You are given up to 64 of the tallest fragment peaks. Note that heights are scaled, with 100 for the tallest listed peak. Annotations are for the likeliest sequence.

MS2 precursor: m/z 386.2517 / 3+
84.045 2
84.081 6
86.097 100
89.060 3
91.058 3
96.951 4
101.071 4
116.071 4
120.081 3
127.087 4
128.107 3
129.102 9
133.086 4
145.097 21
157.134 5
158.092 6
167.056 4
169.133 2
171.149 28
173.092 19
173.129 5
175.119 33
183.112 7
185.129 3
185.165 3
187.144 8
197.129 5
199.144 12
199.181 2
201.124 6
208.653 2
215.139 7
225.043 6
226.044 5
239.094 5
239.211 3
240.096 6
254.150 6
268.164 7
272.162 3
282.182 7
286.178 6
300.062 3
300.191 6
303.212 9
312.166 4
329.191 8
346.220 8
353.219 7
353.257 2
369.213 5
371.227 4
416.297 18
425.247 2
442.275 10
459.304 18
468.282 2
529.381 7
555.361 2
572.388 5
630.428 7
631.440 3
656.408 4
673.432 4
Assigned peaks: 86.097 is imm. L/I | 175.119 is y1 | 171.149 is a2 | 145.097 is TA-CO internal | 173.092 is TA internal | 459.304 is y3 | 199.144 is b2 | 442.275 is y3-NH3 | 329.191 is y2-NH3 | 346.220 is y2 | 187.144 is LT-CO internal | 282.182 is b3-H2O | 353.219 is b4-H2O | 268.164 is TAL-H2O internal | 183.112 is VT-H2O internal | 215.139 is LT internal | 286.178 is TAL internal | 201.124 is VT internal | 158.092 is y1-NH3 | 254.150 is VTA-H2O internal | 300.191 is b3 | 572.388 is y4 | 157.134 is AL-CO internal | 173.129 is VT-CO internal | 197.129 is LT-H2O internal | 371.227 is b4 | 673.432 is y5 | 656.408 is y5-NH3 | 185.129 is AL internal | 272.162 is VTA internal | 555.361 is y4-NH3
Potential peptides:
  VVTALTLLK(carb)R (confidence 0.90)
Modifications: carbamylation on K9 | Molecular formula: C52H97N15O14 | Calculated monoisotopic mass: 1155.7339 Da | Precursor error: -0.6 ppm | Cleavages seen: 8 of 9 | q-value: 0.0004 | Precursor neutral mass: 1155.733 Da

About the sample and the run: Digest: trypsin. Fragmentation mode: HCD.